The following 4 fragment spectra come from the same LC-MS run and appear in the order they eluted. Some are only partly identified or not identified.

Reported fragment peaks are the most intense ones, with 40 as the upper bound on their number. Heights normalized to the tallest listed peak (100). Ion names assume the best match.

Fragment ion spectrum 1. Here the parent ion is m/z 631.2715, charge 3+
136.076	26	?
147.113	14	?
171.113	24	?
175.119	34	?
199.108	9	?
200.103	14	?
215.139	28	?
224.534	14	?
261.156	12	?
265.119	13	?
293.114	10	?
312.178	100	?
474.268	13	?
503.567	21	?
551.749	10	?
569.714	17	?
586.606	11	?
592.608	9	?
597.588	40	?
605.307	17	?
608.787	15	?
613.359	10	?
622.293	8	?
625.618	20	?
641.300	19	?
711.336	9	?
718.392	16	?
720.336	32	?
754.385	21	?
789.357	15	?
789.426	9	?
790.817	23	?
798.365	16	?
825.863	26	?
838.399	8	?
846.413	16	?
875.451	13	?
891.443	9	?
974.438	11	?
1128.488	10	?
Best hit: no peptide assigned

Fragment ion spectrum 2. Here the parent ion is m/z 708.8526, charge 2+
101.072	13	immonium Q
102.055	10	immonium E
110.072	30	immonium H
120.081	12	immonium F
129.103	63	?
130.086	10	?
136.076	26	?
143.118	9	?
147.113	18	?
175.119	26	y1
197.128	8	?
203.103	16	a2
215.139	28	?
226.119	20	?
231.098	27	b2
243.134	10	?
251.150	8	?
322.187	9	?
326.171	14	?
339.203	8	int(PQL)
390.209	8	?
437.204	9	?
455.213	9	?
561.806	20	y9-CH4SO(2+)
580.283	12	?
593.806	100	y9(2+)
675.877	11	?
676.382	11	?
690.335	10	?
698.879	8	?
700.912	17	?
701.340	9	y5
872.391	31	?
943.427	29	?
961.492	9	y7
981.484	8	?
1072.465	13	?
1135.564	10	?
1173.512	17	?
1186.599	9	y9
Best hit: TEPQLFHEM(ox)LR (confidence 55%)

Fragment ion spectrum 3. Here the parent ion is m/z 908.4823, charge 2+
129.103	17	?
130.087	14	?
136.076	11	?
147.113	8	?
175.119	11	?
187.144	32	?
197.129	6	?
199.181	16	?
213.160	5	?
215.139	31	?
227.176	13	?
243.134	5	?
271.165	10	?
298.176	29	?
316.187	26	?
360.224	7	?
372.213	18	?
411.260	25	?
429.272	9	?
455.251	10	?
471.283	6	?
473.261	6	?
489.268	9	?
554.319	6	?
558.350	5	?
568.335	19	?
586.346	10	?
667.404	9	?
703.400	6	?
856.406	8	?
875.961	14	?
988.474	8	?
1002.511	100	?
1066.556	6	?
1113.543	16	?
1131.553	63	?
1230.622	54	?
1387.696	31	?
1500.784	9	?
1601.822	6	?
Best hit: no reliable match

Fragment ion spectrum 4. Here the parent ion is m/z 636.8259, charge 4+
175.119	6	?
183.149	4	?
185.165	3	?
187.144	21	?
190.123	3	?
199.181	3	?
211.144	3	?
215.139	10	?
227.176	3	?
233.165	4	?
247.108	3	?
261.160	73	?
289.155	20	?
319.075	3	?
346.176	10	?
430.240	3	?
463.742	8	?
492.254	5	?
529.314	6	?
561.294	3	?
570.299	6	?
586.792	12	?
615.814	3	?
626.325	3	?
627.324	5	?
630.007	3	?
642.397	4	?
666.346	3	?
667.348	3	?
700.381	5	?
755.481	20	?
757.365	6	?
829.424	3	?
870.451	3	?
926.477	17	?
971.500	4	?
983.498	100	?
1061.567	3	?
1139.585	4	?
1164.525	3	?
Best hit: no confident match

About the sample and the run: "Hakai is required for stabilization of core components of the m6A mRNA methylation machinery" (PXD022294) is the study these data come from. Source organism: Drosophila melanogaster. The sample: strain: S2R+; material: cells; genotype: control knockdown (lacZ dsRNA). The proteins underwent trypsin digestion. Data were collected with HCD fragmentation on Q Exactive Plus.